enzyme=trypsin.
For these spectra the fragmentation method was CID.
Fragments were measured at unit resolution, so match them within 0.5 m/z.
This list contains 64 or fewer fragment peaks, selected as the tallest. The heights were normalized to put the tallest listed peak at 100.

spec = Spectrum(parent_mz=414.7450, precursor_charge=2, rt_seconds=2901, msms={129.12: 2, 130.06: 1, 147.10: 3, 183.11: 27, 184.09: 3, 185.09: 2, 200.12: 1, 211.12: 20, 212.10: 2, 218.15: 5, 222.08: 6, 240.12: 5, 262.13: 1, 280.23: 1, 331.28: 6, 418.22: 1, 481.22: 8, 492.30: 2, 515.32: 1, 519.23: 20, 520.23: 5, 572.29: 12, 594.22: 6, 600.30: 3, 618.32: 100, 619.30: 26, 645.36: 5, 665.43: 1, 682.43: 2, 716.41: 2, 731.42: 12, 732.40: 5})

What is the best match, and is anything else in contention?
PIVTVGDK (almost certain)

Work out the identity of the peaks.
129.12 -> y(1)-H2O, 147.10 -> y(1), 183.11 -> a(2), 211.12 -> b(2), 262.13 -> y(2), 492.30 -> b(5)-H2O, 519.23 -> y(5), 520.23 -> y(5) 13C, 600.30 -> y(6)-H2O, 618.32 -> y(6), 619.30 -> y(6) 13C, 682.43 -> b(7), 731.42 -> y(7), 732.40 -> y(7) 13C

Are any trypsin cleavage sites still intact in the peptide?
None.